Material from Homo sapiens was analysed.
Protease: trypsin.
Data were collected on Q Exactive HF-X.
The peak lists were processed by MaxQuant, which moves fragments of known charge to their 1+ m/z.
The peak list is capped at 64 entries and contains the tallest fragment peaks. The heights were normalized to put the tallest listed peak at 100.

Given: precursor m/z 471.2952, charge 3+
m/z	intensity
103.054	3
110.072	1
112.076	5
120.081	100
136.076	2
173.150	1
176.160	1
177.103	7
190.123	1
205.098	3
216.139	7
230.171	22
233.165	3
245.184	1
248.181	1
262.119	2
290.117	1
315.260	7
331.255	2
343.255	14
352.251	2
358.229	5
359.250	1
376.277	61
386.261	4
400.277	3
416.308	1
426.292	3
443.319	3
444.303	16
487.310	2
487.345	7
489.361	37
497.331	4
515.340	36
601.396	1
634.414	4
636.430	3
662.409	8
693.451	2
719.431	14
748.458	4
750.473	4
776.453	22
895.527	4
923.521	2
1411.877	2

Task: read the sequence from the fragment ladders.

Taking the precursor at m/z 471.2952 with its charge of 3+, we get a neutral mass of 1410.864 Da.

The y ions, taken from the C-terminus, build up from water plus a proton (19.018):
y1 376.277: +357.259 = K(+229.16)
y2 489.361: +113.084 = L/I
y3 636.430: +147.069 = F
y4 693.451: +57.021 = G
y5 750.473: +57.022 = G
From the last y ion up to MH+: 661.40 = a gap of unknown composition

The b-ion series, read from the N-terminus, with a start of 1.007 (one proton):
b1 343.255: +342.248 = L/I with the terminal +229.16
b2 444.303: +101.048 = T
b3 515.340: +71.037 = A
b4 662.409: +147.069 = F
b5 719.431: +57.022 = G
b6 776.453: +57.022 = G
b7 923.521: +147.068 = F
What remains between the final b ion and the whole peptide (MH+, less water)? 470.34 = perhaps K(+229.16) + L/I (order unknown)

[TMT6plex]-LTAFGGFLK[TMT6plex] is the matched peptide, and its calculated mass is 1410.864 Da. The mass differences alone cannot distinguish L from I.

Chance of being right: 0.99
Explained peaks:
m/z 120.081: F immonium
m/z 376.277: y1
m/z 489.361: y2
m/z 515.340: b3
m/z 230.171: cleaved tag
m/z 776.453: b6
m/z 444.303: b2
m/z 343.255: b1
m/z 719.431: b5
m/z 662.409: b4
m/z 177.103: int. FG-CO
m/z 315.260: a1
m/z 487.345: a3
m/z 895.527: a7
m/z 748.458: a6
m/z 497.331: b3-H2O
m/z 634.414: a4
m/z 750.473: y5
m/z 636.430: y3
m/z 426.292: b2-H2O
m/z 205.098: int. FG
m/z 693.451: y4
m/z 262.119: int. FGG
m/z 1411.877: parent
m/z 923.521: b7
m/z 359.250: y1-NH3
m/z 416.308: a2
m/z 245.184: y2^2+